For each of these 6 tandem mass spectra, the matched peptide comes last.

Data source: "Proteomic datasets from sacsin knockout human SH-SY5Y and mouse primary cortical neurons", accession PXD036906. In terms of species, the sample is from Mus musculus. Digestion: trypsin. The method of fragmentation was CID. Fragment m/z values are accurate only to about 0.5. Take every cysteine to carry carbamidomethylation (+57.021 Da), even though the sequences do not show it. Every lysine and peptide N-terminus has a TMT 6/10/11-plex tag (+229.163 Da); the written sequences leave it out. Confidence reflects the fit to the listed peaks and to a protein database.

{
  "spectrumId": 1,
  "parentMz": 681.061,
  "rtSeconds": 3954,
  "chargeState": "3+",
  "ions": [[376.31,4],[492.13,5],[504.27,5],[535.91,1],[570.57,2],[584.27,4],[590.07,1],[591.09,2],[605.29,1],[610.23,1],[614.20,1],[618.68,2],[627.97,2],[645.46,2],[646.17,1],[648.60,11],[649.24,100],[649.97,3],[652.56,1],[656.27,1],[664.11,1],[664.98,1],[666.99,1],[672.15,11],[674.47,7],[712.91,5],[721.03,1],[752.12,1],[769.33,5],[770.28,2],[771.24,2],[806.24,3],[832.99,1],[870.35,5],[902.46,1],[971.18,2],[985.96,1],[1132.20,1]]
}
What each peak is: y(4) at 674.47 | b(13)^2 at 712.91 | y(2) at 504.27 | y(1) at 376.31 | b(11)-H2O^2 at 618.68
Peptide call: EAGVVNGDPVSLGIQK
Assignment confidence: probable, 90%
Molecular formula: C84[13C]8H155N21[15N]2O28
Bonds covered: 4 of 15

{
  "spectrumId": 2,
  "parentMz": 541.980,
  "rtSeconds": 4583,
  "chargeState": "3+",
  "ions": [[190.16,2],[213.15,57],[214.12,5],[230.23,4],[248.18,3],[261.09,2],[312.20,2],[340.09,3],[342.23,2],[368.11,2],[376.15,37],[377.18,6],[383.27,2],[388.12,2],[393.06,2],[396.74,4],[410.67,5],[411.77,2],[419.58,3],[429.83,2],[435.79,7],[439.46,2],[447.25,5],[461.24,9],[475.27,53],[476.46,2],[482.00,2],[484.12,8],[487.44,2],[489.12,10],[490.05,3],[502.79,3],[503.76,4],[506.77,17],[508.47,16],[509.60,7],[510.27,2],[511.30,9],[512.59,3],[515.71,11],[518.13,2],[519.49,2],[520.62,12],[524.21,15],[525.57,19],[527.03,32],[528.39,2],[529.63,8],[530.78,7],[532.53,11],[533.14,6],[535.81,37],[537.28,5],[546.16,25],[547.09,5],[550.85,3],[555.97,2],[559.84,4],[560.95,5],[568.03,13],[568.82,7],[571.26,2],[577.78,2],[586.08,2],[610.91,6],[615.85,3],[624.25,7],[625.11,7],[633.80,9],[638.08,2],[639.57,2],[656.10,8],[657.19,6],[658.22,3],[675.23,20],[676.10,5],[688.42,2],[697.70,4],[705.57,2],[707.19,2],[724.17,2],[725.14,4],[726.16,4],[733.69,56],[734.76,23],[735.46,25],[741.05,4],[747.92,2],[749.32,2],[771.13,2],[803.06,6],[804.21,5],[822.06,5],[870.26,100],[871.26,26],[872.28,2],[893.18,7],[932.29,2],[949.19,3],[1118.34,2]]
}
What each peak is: b(5)^2 at 475.27 | y(1) at 376.15 | parent-H2O^3 at 535.81 | y(7)^2 at 527.03 | y(3) at 546.16 | y(4) at 675.23 | b(7)^2 at 568.03 | y(2) at 489.12 | b(3)-NH3 at 656.10 | y(1) iso1 at 377.18 | y(4) iso1 at 676.10 | y(3) iso1 at 547.09 | y(2) iso1 at 490.05
Peptide call: RWTFEEGIK
Assignment confidence: confident, 99%
Molecular formula: C70[13C]8H120N16[15N]2O19
Bonds covered: 5 of 8

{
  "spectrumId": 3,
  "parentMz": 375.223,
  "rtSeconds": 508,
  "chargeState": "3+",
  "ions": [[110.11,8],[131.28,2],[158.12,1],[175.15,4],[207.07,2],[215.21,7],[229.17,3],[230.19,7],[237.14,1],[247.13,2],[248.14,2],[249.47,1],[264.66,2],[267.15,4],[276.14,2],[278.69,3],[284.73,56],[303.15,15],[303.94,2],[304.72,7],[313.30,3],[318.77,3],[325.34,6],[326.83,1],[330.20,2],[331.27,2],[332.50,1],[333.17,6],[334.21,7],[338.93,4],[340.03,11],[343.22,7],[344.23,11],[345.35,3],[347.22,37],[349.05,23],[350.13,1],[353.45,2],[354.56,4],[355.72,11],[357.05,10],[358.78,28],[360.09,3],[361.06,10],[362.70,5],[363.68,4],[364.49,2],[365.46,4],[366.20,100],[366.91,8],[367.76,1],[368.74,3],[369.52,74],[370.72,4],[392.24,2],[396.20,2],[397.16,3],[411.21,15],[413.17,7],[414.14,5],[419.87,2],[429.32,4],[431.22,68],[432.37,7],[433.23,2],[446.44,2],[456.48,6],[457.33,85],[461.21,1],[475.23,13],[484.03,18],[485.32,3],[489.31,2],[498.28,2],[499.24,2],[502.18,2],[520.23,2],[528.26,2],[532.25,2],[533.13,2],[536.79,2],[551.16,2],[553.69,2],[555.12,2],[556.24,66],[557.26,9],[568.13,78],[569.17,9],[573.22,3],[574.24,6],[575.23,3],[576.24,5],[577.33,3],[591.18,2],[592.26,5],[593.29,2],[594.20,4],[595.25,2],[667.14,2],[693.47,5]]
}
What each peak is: b(2) at 457.33 | y(4) at 568.13 | parent-H2O^3 at 369.52 | y(3) at 431.22 | b(3) at 556.24 | y(4)^2 at 284.73 | b(4)^2 at 347.22 | b(5)^2 at 411.21 | y(2) at 303.15 | b(6)^2 at 475.23 | b(1) at 344.23 | y(4) iso1 at 569.17 | b(3) iso1 at 557.26 | immonium H at 110.11 | y(3) iso1 at 432.37 | y(5)^2 at 334.21 | b(4) at 693.47 | y(1) at 175.15 | a(2) at 429.32
Peptide call: NIVHQQR
Assignment confidence: confident, 99%
Molecular formula: C45[13C]4H83N16[15N]O13
Bonds covered: 6 of 6

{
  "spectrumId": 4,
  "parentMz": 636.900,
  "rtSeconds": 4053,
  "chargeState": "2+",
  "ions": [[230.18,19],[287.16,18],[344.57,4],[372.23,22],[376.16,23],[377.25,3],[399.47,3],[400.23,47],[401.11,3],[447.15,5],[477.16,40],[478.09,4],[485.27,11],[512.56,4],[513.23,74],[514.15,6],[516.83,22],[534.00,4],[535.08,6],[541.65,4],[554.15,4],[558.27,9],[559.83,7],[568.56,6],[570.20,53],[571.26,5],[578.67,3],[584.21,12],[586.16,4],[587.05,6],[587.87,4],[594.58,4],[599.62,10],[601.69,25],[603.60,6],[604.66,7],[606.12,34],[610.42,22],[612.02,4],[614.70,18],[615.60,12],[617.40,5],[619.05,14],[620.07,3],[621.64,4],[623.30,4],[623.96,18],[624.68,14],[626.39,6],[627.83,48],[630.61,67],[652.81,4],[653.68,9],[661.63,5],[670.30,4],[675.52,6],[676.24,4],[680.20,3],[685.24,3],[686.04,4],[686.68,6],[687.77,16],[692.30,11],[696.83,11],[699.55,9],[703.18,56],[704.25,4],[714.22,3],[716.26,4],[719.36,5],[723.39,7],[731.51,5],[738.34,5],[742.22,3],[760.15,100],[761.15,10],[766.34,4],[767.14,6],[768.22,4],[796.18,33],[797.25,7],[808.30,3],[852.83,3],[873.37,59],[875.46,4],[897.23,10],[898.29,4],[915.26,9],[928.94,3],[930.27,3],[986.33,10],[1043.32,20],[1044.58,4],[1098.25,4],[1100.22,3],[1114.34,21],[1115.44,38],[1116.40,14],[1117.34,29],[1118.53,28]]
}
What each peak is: y(5) at 760.15 | b(3) at 513.23 | y(6) at 873.37 | y(4) at 703.18 | b(4) at 570.20 | parent-H2O^2 at 627.83 | b(2) at 400.23 | y(2) at 477.16 | y(3) at 606.12 | b(6) at 796.18 | y(1) at 376.16 | a(2) at 372.23 | b(1) at 287.16 | a(3) at 485.27 | y(5) iso1 at 761.15 | b(7) at 897.23 | y(7) at 986.33 | b(6) iso1 at 797.25 | b(3) iso1 at 514.15 | b(4) iso1 at 571.26 | y(2) iso1 at 478.09 | b(7) iso1 at 898.29 | y(4) iso1 at 704.25 | y(4)-H2O at 685.24 | y(1) iso1 at 377.25 | b(2) iso1 at 401.11 | y(5)-H2O at 742.22
Peptide call: GLLGPETK
Assignment confidence: confident, 99%
Molecular formula: C52[13C]8H103N11[15N]2O16
Bonds covered: 7 of 7

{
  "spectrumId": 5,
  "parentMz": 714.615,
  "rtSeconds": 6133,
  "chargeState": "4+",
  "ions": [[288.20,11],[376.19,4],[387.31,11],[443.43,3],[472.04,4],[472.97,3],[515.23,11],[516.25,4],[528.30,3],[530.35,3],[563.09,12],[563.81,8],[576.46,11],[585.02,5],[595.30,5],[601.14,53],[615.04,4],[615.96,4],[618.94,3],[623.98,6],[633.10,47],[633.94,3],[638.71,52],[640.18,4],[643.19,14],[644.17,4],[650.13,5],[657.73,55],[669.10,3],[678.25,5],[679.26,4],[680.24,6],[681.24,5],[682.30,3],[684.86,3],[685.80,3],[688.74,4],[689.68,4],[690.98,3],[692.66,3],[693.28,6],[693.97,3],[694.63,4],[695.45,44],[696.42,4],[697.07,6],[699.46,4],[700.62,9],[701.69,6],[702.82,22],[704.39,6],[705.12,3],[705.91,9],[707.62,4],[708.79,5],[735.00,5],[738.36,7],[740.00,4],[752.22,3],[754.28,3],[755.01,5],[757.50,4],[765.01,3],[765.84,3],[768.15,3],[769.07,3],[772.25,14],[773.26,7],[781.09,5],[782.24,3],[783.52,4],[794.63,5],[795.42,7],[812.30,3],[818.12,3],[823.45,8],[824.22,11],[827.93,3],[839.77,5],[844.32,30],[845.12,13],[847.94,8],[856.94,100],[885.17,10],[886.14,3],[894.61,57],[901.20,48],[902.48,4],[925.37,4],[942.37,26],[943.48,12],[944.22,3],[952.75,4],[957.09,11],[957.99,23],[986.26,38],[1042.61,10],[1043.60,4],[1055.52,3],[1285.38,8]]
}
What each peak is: b(13)^2 at 901.20 | b(15)^2 at 986.26 | b(12)^2 at 844.32 | y(8) at 942.37 | y(5) at 643.19 | y(6) at 772.25 | y(8) iso1 at 943.48 | y(2) at 288.20 | y(3) at 387.31 | b(14)^2 at 957.09 | y(4) at 515.23 | b(16)^2 at 1042.61 | y(7) at 885.17 | y(6) iso1 at 773.26 | y(5) iso1 at 644.17 | y(4) iso1 at 516.25 | y(7) iso1 at 886.14 | y(9) at 1055.52
Peptide call: TLHEWCDGCEAVLLGIEQQVLR
Assignment confidence: confident, 99%
Molecular formula: C121[13C]4H200N33[15N]O38S2
Bonds covered: 9 of 21

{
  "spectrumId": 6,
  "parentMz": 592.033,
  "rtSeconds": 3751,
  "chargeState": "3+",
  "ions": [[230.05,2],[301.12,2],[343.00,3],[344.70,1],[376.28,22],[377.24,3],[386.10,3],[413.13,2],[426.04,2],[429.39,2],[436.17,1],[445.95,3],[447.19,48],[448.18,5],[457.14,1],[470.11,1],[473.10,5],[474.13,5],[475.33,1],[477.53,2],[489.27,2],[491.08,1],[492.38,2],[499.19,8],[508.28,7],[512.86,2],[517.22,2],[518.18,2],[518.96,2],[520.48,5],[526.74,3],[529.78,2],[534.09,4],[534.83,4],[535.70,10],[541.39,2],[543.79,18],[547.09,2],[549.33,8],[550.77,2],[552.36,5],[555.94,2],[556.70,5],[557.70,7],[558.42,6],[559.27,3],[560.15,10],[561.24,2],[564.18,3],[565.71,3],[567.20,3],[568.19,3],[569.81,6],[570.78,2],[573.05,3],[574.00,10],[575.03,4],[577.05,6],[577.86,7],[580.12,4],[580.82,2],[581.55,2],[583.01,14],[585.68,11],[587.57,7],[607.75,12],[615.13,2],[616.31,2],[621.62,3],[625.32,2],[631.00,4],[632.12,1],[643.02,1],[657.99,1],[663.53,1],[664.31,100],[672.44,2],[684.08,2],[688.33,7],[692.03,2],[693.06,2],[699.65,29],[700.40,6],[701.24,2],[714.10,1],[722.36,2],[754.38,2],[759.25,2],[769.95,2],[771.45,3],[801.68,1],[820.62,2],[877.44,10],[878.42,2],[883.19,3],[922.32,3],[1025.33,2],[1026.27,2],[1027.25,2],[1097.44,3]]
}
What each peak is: b(11)^2 at 664.31 | y(2) at 447.19 | b(12)^2 at 699.65 | y(1) at 376.28 | b(9)^2 at 543.79 | b(10)^2 at 607.75 | y(3) at 560.15 | b(8)-H2O^2 at 499.19 | y(4) at 688.33 | y(2) iso1 at 448.18 | y(9)^2 at 567.20 | y(1) iso1 at 377.24 | y(3) iso1 at 561.24
Peptide call: GLQITTTAAQIAK
Assignment confidence: confident, 99%
Molecular formula: C73[13C]8H142N18[15N]2O23
Bonds covered: 5 of 12